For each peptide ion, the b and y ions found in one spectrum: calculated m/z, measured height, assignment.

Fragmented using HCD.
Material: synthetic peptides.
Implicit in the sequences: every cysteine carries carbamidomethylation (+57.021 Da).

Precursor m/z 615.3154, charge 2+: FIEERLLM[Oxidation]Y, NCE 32
182.081 = 0.09 <y1>
261.160 = 0.16 <b2>
329.117 = 0.13 <y2>
390.202 = 0.02 <b3>
394.719 = 0.04 <b6(2+)>
442.201 = 0.03 <y3>
451.261 = 0.02 <b7(2+)>
675.346 = 0.09 <b5>
711.386 = 0.05 <y5>
840.428 = 0.18 <y6>
901.514 = 0.25 <b7>
969.471 = 1.00 <y7>
1048.550 = 0.09 <b8>
1082.555 = 0.11 <y8>

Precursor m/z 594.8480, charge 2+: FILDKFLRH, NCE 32
156.077 = 0.53 <y1>
261.160 = 0.53 <b2>
312.178 = 0.10 <y2>
350.716 = 0.13 <y5(2+)>
374.244 = 0.04 <b3>
408.230 = 0.11 <y6(2+)>
425.262 = 0.14 <y3>
464.772 = 0.54 <y7(2+)>
489.271 = 0.06 <b4>
517.313 = 0.06 <b8(2+)>
521.314 = 0.22 <y8(2+)>
572.330 = 0.41 <y4>
617.366 = 0.04 <b5>
700.425 = 0.46 <y5>
764.434 = 0.04 <b6>
815.452 = 0.62 <y6>
877.518 = 0.02 <b7>
928.536 = 1.00 <y7>
1033.619 = 0.13 <b8>
1041.620 = 0.03 <y8>

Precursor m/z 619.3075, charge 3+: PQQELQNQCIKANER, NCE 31
175.119 = 0.22 <y1>
226.119 = 1.00 <b2>
304.162 = 0.04 <y2>
309.172 = 0.05 <y5(2+)>
354.177 = 0.28 <b3>
365.714 = 0.03 <y6(2+)>
418.204 = 0.19 <y3>
445.729 = 0.15 <y7(2+)>
483.220 = 0.26 <b4>
489.242 = 0.57 <y4>
509.759 = 0.13 <y8(2+)>
566.780 = 0.43 <y9(2+)>
596.304 = 0.21 <b5>
617.337 = 0.69 <y5>
630.809 = 0.33 <y10(2+)>
687.351 = 0.59 <y11(2+)>
724.362 = 0.19 <b6>
730.421 = 0.33 <y6>
751.873 = 0.59 <y12(2+)>
815.902 = 0.98 <y13(2+)>
838.405 = 0.09 <b7>
879.931 = 0.21 <y14(2+)>
890.451 = 0.46 <y7>
966.464 = 0.03 <b8>
1018.510 = 0.17 <y8>
1132.553 = 0.29 <y9>
1260.611 = 0.08 <y10>
1373.695 = 0.03 <y11>